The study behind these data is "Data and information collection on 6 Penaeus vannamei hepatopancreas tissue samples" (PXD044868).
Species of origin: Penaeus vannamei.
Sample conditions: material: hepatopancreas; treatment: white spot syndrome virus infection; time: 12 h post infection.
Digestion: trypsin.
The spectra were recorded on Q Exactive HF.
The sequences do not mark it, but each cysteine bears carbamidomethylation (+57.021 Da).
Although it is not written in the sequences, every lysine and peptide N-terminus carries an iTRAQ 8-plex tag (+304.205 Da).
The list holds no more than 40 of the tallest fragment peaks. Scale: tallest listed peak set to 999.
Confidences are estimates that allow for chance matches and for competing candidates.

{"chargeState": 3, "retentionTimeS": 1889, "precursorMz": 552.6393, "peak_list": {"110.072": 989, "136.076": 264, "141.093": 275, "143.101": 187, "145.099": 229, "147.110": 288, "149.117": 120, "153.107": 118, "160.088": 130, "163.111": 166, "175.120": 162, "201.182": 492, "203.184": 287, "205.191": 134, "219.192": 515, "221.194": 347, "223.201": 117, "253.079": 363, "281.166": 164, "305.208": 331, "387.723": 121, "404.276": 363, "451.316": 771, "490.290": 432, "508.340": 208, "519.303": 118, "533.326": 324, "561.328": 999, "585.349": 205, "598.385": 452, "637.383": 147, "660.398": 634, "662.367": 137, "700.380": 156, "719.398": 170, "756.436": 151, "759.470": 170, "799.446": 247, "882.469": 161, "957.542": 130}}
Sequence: VEWYHEGK
Confidence in the match: 99%
Modifications: only the fixed ones | Elemental formula: C63[13C]14H114N18[15N]2O20 | Calculated mass: 1654.8929 Da | Error: +1.9 ppm | Share of listed intensity explained: 31% | Cleavages seen: 7 of 7 | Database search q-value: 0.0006 | Protein: I-connectin (C7M84_016129, A0A3R7NSY1) | Residues: 2202-2209 | Species: Penaeus vannamei | Residues the ladder does not order: none
Ions assigned: {"110.072": "imm. H", "136.076": "imm. Y", "387.723": "y4++", "404.276": "b1", "451.316": "y1", "508.340": "y2", "533.326": "b2", "637.383": "y3", "719.398": "b3", "756.436": "y4-H2O", "882.469": "b4"}